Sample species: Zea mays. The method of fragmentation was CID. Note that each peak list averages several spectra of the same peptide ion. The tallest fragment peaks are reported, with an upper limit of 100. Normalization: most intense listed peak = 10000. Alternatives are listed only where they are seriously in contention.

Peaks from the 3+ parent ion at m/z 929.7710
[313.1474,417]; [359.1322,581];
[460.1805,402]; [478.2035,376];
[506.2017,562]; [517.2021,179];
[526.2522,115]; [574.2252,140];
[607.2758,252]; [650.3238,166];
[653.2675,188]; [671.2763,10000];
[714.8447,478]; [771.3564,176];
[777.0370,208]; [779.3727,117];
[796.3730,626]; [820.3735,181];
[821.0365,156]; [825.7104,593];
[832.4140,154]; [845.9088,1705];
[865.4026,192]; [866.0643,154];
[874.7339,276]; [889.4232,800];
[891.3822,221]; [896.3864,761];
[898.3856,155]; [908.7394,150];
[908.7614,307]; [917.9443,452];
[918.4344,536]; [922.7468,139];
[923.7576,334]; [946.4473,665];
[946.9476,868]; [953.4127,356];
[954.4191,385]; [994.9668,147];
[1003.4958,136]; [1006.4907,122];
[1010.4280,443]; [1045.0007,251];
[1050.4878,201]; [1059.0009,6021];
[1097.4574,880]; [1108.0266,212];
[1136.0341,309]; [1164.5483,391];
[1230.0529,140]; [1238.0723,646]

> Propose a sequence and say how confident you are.
  HSLPGWTVQGHVEYVSGGPQPGGM[+15.9949]FF (confidence 99%)

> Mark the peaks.
y_6 671.2763 | b_20++ 1059.0009 | b_15++ 845.9088 | y_11 1097.4574 | b_18++ isotope 946.9476 | b_16++ 889.4232 | y_8 896.3864 | b_18++ 946.4473 | b_24++ 1238.0723 | b_14++ 796.3730 | internal PGGM[+15.9949] 359.1322 | internal PGGM[+15.9949]F 506.2017 | b_17++ isotope 918.4344 | b_13++ 714.8447 | b_17++ 917.9443 | y_10 1010.4280 | y_2 313.1474 | y_3 460.1805 | b_23++ 1164.5483 | y_9 isotope 954.4191 | y_9 953.4127 | p-H2O+++ 923.7576 | b_22++ 1136.0341 | y_6-CH4SO 607.2758 | y_17++ 891.3822 | b_20-NH3++ 1050.4878 | y_4 517.2021 | b_12++ 650.3238 | b_19++ 994.9668 | y_5 574.2252 | b_9 1006.4907 | b_7 779.3727

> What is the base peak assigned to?
m/z 671.2763 is due to y_6, that is, the last 6 residues (PGGMFF), charge 1+.

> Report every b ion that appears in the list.
b7, b9, b12, b13, b14, b15, b16, b17, b18, b19, b20, b22, b23 and b24.